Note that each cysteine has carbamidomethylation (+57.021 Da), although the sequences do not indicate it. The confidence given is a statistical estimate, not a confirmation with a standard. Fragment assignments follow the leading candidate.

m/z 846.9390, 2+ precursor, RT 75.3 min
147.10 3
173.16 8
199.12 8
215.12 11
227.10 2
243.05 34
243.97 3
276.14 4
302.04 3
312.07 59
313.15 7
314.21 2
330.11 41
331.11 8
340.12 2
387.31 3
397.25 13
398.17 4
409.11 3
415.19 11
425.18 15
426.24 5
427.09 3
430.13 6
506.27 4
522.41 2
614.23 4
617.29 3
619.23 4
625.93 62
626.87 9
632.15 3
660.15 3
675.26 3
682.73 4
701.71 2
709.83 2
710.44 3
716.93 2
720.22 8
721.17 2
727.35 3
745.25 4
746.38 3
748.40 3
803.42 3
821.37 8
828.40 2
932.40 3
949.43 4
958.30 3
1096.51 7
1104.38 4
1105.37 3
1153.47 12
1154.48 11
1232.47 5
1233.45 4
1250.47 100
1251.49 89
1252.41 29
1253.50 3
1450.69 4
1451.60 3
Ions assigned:
- y1, 147.10
- y2, 276.14
- y4, 506.27
- y5, 619.23
- y6, 720.22
- y7, 821.37
- y8, 949.43
- y9, 1096.51
- y10, 1153.47
- y11, 1250.47
- y11++, 625.93
- y13, 1450.69
- b2, 243.05
- b3, 330.11
- y7-H2O, 803.42
- y8-NH3, 932.40
- y11-H2O, 1232.47
- b3-H2O, 312.07
- b4-H2O, 425.18
- a2, 215.12
- a3, 302.04
- a4, 415.19
- b4-H2O isotope, 426.24
- y6 isotope, 721.17
- y11 isotope, 1251.49
- y13 isotope, 1451.60
Hits:
1. LESIPGFQTTLTEEK [high, 99%]
Molecular formula: C75H121N17O27 | Share of listed intensity explained: 73% | Bond coverage: 12 of 14 | Source protein: Pyrimidine-nucleoside phosphorylase (pyn, D6GQN5) | Stretches of unproven order: L1-E2, T12-E13

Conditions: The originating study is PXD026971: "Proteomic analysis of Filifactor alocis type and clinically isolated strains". Organism of origin: Filifactor alocis. Sample details: material: cells; medium: fastidious anaerobe agar; time: 3 days; extract: tryptic digest (PreOmics iST). Protease: trypsin. The peptide ions were fragmented by HCD; the mass spectrometer was Orbitrap Fusion. Low-resolution MS/MS; allow 0.5 m/z on fragment masses.